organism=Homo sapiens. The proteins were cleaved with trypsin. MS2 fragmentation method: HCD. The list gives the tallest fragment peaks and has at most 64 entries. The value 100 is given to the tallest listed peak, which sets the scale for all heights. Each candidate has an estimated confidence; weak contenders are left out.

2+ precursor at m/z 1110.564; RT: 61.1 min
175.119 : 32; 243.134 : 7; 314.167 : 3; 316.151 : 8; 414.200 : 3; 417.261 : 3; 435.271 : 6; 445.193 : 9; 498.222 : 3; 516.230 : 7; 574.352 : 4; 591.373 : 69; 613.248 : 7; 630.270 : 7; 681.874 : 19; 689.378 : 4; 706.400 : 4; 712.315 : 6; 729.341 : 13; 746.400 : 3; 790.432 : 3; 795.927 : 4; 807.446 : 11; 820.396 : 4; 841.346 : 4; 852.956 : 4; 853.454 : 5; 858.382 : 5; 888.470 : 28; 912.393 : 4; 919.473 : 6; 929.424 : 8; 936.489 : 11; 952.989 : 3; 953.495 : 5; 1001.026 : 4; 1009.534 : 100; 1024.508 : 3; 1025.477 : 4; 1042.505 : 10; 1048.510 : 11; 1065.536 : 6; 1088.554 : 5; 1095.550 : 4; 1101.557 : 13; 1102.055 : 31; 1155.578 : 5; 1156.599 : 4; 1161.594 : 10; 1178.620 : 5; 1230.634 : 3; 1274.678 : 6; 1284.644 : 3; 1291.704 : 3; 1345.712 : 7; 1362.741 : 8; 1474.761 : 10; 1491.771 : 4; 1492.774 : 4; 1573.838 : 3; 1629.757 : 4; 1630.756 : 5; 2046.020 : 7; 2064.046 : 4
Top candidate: SDLEANVEALTQ(+0.98)EIDFLRR (high, 99%)
Mods: deamidation on Q12 | Elemental formula: C95H154N26O35 | Calculated monoisotopic mass: 2219.1070 Da | Explained intensity: 84% | Taxon: Homo sapiens | Measured neutral mass: 2219.113 Da
Identified fragments:
175.119 : 32 <y1>; 243.134 : 7 <LE internal>; 314.167 : 3 <?>; 316.151 : 8 <b3>; 414.200 : 3 <EANV internal>; 417.261 : 3 <FLR internal>; 435.271 : 6 <?>; 445.193 : 9 <b4>; 498.222 : 3 <b5-H2O>; 516.230 : 7 <b5>; 574.352 : 4 <y4-NH3>; 591.373 : 69 <y4>; 613.248 : 7 <b6-NH3>; 630.270 : 7 <b6>; 681.874 : 19 <y11++>; 689.378 : 4 <y5-NH3>; 706.400 : 4 <y5>; 712.315 : 6 <b7-NH3>; 729.341 : 13 <b7>; 746.400 : 3 <y12++>; 790.432 : 3 <?>; 795.927 : 4 <y13++>; 807.446 : 11 <?>; 820.396 : 4 <?>; 841.346 : 4 <?>; 852.956 : 4 <y14++>; 853.454 : 5 <y14++ isotope>; 858.382 : 5 <b8>; 888.470 : 28 <y15++>; 912.393 : 4 <b9-NH3>; 919.473 : 6 <?>; 929.424 : 8 <b9>; 936.489 : 11 <?>; 952.989 : 3 <y16++>; 953.495 : 5 <y16++ isotope>; 1001.026 : 4 <y17-NH3++>; 1009.534 : 100 <y17++>; 1024.508 : 3 <?>; 1025.477 : 4 <b10-NH3>; 1042.505 : 10 <b10>; 1048.510 : 11 <?>; 1065.536 : 6 <?>; 1088.554 : 5 <?>; 1095.550 : 4 <?>; 1101.557 : 13 <parent-H2O++>; 1102.055 : 31 <parent-NH3++>; 1155.578 : 5 <?>; 1156.599 : 4 <?>; 1161.594 : 10 <y9-NH3>; 1178.620 : 5 <y9>; 1230.634 : 3 <?>; 1274.678 : 6 <y10-NH3>; 1284.644 : 3 <?>; 1291.704 : 3 <y10>; 1345.712 : 7 <y11-NH3>; 1362.741 : 8 <y11>; 1474.761 : 10 <y12-NH3>; 1491.771 : 4 <y12>; 1492.774 : 4 <y12 isotope>; 1573.838 : 3 <y13-NH3>; 1629.757 : 4 <b15>; 1630.756 : 5 <b15 isotope>; 2046.020 : 7 <b18>; 2064.046 : 4 <?>